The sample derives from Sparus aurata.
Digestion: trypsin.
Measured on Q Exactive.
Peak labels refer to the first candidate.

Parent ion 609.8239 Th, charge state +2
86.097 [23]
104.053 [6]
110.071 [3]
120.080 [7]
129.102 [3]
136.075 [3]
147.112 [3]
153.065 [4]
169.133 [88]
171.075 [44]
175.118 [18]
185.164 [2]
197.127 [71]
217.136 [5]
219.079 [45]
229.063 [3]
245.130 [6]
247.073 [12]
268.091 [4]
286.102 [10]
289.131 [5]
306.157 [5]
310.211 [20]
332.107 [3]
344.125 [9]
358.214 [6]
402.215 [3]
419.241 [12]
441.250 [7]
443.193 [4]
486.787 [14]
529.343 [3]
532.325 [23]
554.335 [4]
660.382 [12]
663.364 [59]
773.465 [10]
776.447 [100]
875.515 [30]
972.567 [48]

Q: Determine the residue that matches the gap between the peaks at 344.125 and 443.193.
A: The gap equals 99.068 and corresponds to valine (V), which has a residue mass of 99.068.

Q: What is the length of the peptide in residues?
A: Peptide length = 10 residues.

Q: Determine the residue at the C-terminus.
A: Arginine, i.e. R.

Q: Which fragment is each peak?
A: 175.12 is y1, 306.16 is y2, 419.24 is y3, 532.33 is y4, 663.36 is y5, 776.45 is y6, 875.52 is y7, 972.57 is y8, 486.79 is y8 2+, 247.07 is b2, 344.13 is b3, 443.19 is b4, 289.13 is y2-NH3, 402.22 is y3-NH3, 229.06 is b2-H2O, 219.08 is a2, 169.13 is internal-PV-CO, 197.13 is internal-PV, 217.14 is internal-IM-CO, 245.13 is internal-IM, 310.21 is internal-PVI, 358.21 is internal-IMI, 441.25 is internal-MPVI, 554.34 is internal-PVIMI, 86.10 is Imm-L/I, 104.05 is Imm-M

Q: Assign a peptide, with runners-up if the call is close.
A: DMPVIMIIMR [firm, 99%]

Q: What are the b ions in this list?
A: b2, b3 and b4.

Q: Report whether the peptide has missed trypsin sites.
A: No, none.